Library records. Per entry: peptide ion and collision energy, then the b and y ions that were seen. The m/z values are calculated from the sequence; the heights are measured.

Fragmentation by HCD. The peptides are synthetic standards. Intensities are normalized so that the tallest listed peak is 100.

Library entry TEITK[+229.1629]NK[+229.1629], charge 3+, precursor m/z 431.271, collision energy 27
231.10 | 42 "b2" / 344.18 | 4 "b3" / 376.28 | 5 "y1" / 424.29 | 27 "y3^2" / 445.23 | 2 "b4" / 474.82 | 87 "y4^2" /
490.32 | 22 "y2" / 531.36 | 100 "y5^2" / 595.88 | 7 "y6^2"

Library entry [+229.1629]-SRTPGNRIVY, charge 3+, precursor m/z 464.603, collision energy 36
182.08 | 51 "y1" / 237.16 | 36 "b2^2" / 281.15 | 13 "y2" / 287.68 | 15 "b3^2" / 317.20 | 10 "b1" / 336.21 | 5 "b4^2" /
364.72 | 13 "b5^2" / 409.73 | 13 "y7^2" / 421.74 | 26 "b6^2" / 499.79 | 10 "b7^2" / 538.30 | 13 "y9^2" / 550.33 | 8 "y4" /
556.33 | 8 "b8^2" / 664.38 | 13 "y5" / 721.40 | 44 "y6" / 818.45 | 100 "y7" / 842.47 | 8 "b6" / 919.50 | 18 "y8"

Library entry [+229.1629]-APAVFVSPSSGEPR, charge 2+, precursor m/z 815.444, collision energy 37
175.12 | 16 "y1" / 272.17 | 100 "y2" / 301.21 | 92 "b1" / 398.26 | 7 "b2" / 401.21 | 1 "y3" / 469.30 | 25 "b3" /
568.37 | 31 "b4" / 632.30 | 2 "y6" / 715.43 | 29 "b5" / 729.35 | 19 "y7" / 814.50 | 16 "b6" / 816.38 | 23 "y8" /
901.53 | 14 "b7" / 915.45 | 15 "y9" / 1062.52 | 23 "y10" / 1161.59 | 9 "y11" / 1232.63 | 7 "y12" / 1329.68 | 61 "y13" /
1358.72 | 4 "b12"

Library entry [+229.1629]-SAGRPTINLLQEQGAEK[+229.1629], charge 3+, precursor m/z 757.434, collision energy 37
301.18 | 14 "b4^2" / 317.20 | 13 "b1" / 376.28 | 88 "y1" / 381.22 | 2 "y5^2" / 388.24 | 7 "b2" / 400.23 | 4 "b6^2" /
445.26 | 5 "b3" / 456.78 | 4 "b7^2" / 505.32 | 46 "y2" / 513.80 | 66 "b8^2" / 570.34 | 66 "b9^2" / 576.36 | 31 "y3" /
601.36 | 13 "b4" / 626.88 | 62 "b10^2" / 633.38 | 100 "y4" / 690.91 | 74 "b11^2" / 755.43 | 51 "b12^2" / 761.44 | 40 "y5" /
799.46 | 2 "b6" / 819.46 | 21 "b13^2" / 847.97 | 18 "b14^2" / 883.49 | 10 "b15^2" / 890.48 | 40 "y6" / 912.55 | 6 "b7" /
942.03 | 3 "y15^2" / 948.01 | 10 "b16^2" / 977.55 | 6 "y16^2" / 1018.54 | 26 "y7" / 1026.59 | 13 "b8" / 1131.62 | 11 "y8" /
1139.67 | 12 "b9" / 1244.70 | 2 "y9" / 1252.76 | 14 "b10" / 1358.75 | 4 "y10" / 1380.82 | 6 "b11" / 1471.83 | 1 "y11" /
1509.86 | 6 "b12" / 1637.92 | 1 "b13" / 1669.93 | 2 "y13" / 1895.02 | 1 "b16"

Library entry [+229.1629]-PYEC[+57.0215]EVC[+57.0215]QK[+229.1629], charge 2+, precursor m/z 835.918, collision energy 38
327.22 | 6 "b1" / 376.28 | 97 "y1" / 490.29 | 56 "b2" / 504.33 | 49 "y2" / 619.33 | 68 "b3" / 664.36 | 100 "y3" /
763.43 | 46 "y4" / 779.36 | 30 "b4" / 892.48 | 20 "y5" / 908.40 | 79 "b5" / 1007.47 | 40 "b6" / 1052.51 | 33 "y6" /
1167.50 | 16 "b7" / 1181.55 | 13 "y7" / 1295.56 | 11 "b8" / 1344.61 | 8 "y8"

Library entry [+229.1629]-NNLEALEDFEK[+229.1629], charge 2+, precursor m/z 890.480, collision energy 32
344.21 | 40 "b1" / 376.28 | 72 "y1" / 458.26 | 50 "b2" / 505.32 | 23 "y2" / 571.34 | 42 "b3" / 652.39 | 100 "y3" /
700.38 | 74 "b4" / 767.41 | 36 "y4" / 771.42 | 49 "b5" / 884.50 | 31 "b6" / 896.46 | 29 "y5" / 1009.54 | 25 "y6" /
1013.55 | 24 "b7" / 1080.58 | 36 "y7" / 1128.57 | 54 "b8" / 1209.62 | 23 "y8" / 1275.64 | 8 "b9" / 1322.70 | 10 "y9" /
1404.68 | 14 "b10" / 1436.75 | 9 "y10"

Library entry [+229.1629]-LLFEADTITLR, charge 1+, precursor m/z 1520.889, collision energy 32
175.12 | 8 "y1" / 343.25 | 7 "b1" / 456.34 | 8 "b2" / 502.33 | 8 "y4" / 603.38 | 100 "y5" / 718.41 | 4 "y6" /
732.45 | 14 "b4" / 789.45 | 34 "y7" / 803.49 | 10 "b5" / 918.51 | 36 "b6" / 1019.56 | 26 "b7" / 1132.65 | 33 "b8" /
1178.64 | 5 "y10" / 1233.69 | 23 "b9" / 1346.78 | 17 "b10"

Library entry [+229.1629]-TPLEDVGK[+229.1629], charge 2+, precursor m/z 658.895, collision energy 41
331.22 | 92 "b1" / 376.28 | 22 "y1" / 433.30 | 66 "y2" / 532.37 | 79 "y3" / 541.35 | 11 "b3" / 647.39 | 41 "y4" /
670.40 | 15 "b4" / 776.44 | 37 "y5" / 785.42 | 52 "b5" / 889.52 | 13 "y6" / 941.51 | 5 "b7" / 986.57 | 100 "y7"

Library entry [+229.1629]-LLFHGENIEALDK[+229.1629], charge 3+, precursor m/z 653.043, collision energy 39
343.25 | 11 "b1" / 370.74 | 34 "b4^2" / 376.28 | 57 "y1" / 399.25 | 39 "b5^2" / 456.34 | 30 "b2" / 463.77 | 55 "b6^2" /
491.30 | 36 "y2" / 520.79 | 100 "b7^2" / 577.33 | 17 "b8^2" / 603.41 | 68 "b3" / 604.39 | 43 "y3" / 641.85 | 12 "b9^2" /
675.42 | 41 "y4" / 677.37 | 3 "b10^2" / 677.86 | 4 "y10^2" / 740.47 | 16 "b4" / 797.49 | 4 "b5" / 804.47 | 32 "y5" /
917.55 | 6 "y6" / 926.53 | 5 "b6" / 1031.59 | 3 "y7" / 1040.57 | 4 "b7" / 1160.64 | 2 "y8" / 1217.66 | 2 "y9"

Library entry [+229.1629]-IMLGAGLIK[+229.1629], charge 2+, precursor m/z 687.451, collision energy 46
343.25 | 100 "b1" / 376.28 | 56 "y1" / 474.29 | 64 "b2" / 489.36 | 23 "y2" / 587.38 | 17 "b3" / 602.44 | 5 "y3" /
644.40 | 21 "b4" / 659.47 | 10 "y4" / 715.44 | 12 "b5" / 730.50 | 4 "y5" / 772.46 | 23 "b6" / 787.52 | 9 "y6" /
885.54 | 6 "b7" / 900.61 | 4 "y7" / 1031.65 | 3 "y8"

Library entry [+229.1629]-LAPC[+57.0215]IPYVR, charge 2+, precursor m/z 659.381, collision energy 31
175.12 | 37 "y1" / 343.25 | 62 "b1" / 414.29 | 84 "b2" / 534.30 | 21 "y4" / 647.39 | 5 "y5" / 671.37 | 27 "b4" /
784.46 | 60 "b5" / 904.47 | 100 "y7" / 975.51 | 74 "y8" / 1044.57 | 21 "b7" / 1143.64 | 21 "b8"

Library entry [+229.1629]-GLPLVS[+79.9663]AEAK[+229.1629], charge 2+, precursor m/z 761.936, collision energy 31
287.19 | 43 "b1" / 376.28 | 38 "y1" / 400.28 | 100 "b2" / 447.31 | 30 "y2" / 497.33 | 6 "b3" / 576.36 | 11 "y3" /
610.41 | 20 "b4" / 647.39 | 16 "y4" / 709.48 | 11 "b5" / 876.48 | 18 "b6"

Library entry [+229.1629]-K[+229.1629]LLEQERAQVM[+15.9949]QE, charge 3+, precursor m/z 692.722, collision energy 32
148.06 | 34 "y1" / 276.12 | 32 "y2" / 294.22 | 51 "b1^2" / 350.76 | 62 "b2^2" / 407.30 | 76 "b3^2" / 423.15 | 27 "y3" /
471.82 | 72 "b4^2" / 522.22 | 6 "y4" / 535.85 | 23 "b5^2" / 587.43 | 18 "b1" / 600.37 | 58 "b6^2" / 678.42 | 45 "b7^2" /
713.94 | 32 "b8^2" / 777.97 | 100 "b9^2" / 827.51 | 97 "b10^2" / 901.02 | 56 "b11^2" / 942.64 | 6 "b4" / 965.05 | 7 "b12^2" /
1263.56 | 7 "y10"